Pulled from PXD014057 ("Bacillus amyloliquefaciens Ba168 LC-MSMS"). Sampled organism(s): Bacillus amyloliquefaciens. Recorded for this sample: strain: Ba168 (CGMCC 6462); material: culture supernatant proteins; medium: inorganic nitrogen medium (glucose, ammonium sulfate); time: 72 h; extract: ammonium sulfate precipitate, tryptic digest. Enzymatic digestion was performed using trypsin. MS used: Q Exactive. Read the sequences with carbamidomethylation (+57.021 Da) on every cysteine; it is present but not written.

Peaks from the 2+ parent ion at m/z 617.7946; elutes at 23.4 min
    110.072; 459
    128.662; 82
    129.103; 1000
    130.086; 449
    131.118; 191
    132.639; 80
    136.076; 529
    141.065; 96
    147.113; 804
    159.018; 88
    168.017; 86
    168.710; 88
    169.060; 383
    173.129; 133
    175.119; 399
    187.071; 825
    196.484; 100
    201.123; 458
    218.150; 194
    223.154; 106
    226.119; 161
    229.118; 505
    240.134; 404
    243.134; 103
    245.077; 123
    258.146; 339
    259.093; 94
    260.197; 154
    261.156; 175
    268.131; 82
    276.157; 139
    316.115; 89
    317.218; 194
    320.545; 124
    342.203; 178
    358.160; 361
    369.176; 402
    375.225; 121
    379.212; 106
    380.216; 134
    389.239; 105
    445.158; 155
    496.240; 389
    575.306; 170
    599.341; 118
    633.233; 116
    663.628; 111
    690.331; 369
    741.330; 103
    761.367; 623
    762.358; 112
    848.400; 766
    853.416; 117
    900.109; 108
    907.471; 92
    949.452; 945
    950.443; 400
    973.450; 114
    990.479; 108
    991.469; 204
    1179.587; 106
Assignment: EGVTSADEEVAK (high, 99%)
Mods: none | Chemical formula: C50H83N13O23 | Precursor error: +1.8 ppm | Neutral mass: 1233.575 Da | Order not fixed by the main ion series: E1-G2
Assignments: 147.113 -> y1 | 218.150 -> y2 | 317.218 -> y3 | 575.306 -> y5 | 690.331 -> y6 | 761.367 -> y7 | 848.400 -> y8 | 949.452 -> y9 | 187.071 -> b2 | 129.103 -> y1-H2O | 130.086 -> y1-NH3 | 201.123 -> y2-NH3 | 169.060 -> b2-H2O | 268.131 -> b3-H2O | 369.176 -> b4-H2O | 258.146 -> a3 | 229.118 -> internal-EV | 245.077 -> internal-DE | 259.093 -> internal-EE | 316.115 -> internal-ADE | 358.160 -> internal-EEV | 445.158 -> internal-ADEE